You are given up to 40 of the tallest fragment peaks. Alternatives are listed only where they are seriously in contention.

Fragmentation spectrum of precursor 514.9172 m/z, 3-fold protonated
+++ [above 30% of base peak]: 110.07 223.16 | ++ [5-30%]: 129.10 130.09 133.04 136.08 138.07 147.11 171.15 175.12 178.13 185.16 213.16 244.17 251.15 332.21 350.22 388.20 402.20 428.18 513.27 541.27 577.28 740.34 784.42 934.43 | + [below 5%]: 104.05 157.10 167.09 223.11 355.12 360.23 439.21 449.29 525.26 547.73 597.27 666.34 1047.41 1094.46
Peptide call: HIVVC[Carbamidomethyl]GHYGC[Carbamidomethyl]GGVK
ID confidence: 99%
Modified residues: carbamidomethylation on C5 and carbamidomethylation on C10 | Elemental formula: C66H103N21O18S2 | Explained intensity: 80% | Cleavages seen: 9 of 13 | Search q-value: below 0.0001 | Species: Neurospora crassa | Measured neutral mass: 1541.730 Da | Residues whose order the peaks leave open: H1-I2, G9-C10, G11-V13
Marked peaks:
ion	m/z
Imm-H	110.07
y1-18	129.10
y1-17	130.09
Imm-C(cam)	133.04
Imm-Y	136.08
y1	147.11
int GV	157.10
int IV-28	185.16
int IV	213.16
a2	223.16
b2	251.15
b3-18	332.21
b3	350.22
int C[Carbamidomethyl]GH	355.12
y4	360.23
b7^2	402.20
y8^2	439.21
b4	449.29
y10^2	547.73
y6	577.28
y11^2	597.27
b6	666.34
y7	740.34
y9	934.43
y10	1094.46

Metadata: The sample is from Neurospora crassa. Sample conditions: strain: FGSC 2489; genotype: wild type; medium: Vogel's salts, pre-grown on 2% sucrose; treatment: cellobiose; dose: 0.5%; time: 2 minute. Digestion of the proteins employed trypsin. Instrument used: Q Exactive.